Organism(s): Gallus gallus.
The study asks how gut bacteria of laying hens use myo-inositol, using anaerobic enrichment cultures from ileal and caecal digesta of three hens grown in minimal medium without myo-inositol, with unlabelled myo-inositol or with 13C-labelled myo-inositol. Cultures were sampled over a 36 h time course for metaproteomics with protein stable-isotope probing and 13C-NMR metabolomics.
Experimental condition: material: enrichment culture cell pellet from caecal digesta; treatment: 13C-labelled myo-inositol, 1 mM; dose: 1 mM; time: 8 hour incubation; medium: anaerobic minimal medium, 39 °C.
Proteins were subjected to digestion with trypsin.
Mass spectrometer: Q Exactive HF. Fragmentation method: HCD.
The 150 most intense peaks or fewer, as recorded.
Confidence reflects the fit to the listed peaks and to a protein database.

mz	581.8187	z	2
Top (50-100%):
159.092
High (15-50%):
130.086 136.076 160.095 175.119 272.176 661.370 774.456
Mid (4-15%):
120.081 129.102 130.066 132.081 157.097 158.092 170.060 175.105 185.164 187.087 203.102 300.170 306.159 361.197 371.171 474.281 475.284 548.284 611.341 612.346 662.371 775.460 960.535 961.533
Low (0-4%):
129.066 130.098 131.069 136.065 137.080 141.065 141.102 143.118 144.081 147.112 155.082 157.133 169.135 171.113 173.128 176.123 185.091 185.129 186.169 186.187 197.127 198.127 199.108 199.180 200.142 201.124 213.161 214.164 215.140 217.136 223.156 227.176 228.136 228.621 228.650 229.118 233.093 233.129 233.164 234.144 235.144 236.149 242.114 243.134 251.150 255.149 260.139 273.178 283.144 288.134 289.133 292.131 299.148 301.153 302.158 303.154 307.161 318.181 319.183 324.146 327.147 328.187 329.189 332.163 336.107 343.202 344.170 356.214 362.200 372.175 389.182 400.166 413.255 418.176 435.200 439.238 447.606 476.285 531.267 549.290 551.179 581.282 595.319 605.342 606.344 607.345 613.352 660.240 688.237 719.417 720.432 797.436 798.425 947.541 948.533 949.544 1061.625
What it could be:
1) TTWIIIEMR [almost certain, 99%]
Modifications: none
Calculated monoisotopic mass: 1161.6216 Da
Precursor mass error: +1.1 ppm
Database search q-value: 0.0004
Precursor neutral mass: 1161.623 Da
Peak assignments: 158.092 = y1-NH3 | 159.092 = imm. W | 160.095 = imm. W 13C | 175.105 = a2 | 175.119 = y1 | 176.123 = y1 13C | 185.091 = b2-H2O | 199.180 = int(II-CO) | 203.102 = b2 | 215.140 = int(IE-CO) | 227.176 = int(II) | 243.134 = int(IE) | 260.139 = int(TW-CO) | 272.176 = int(WI-CO) | 273.178 = int(WI-CO) 13C | 288.134 = int(TW) | 289.133 = y2-NH3 | 300.170 = int(WI) | 306.159 = y2 | 307.161 = y2 13C | 371.171 = b3-H2O | 372.175 = b3-H2O 13C | 389.182 = b3 | 413.255 = int(WII) | 418.176 = y3-NH3 | 435.200 = y3 | 531.267 = y4-NH3 | 548.284 = y4 | 549.290 = y4 13C | 661.370 = y5 | 662.371 = y5 13C | 774.456 = y6 | 775.460 = y6 13C | 960.535 = y7 | 961.533 = y7 13C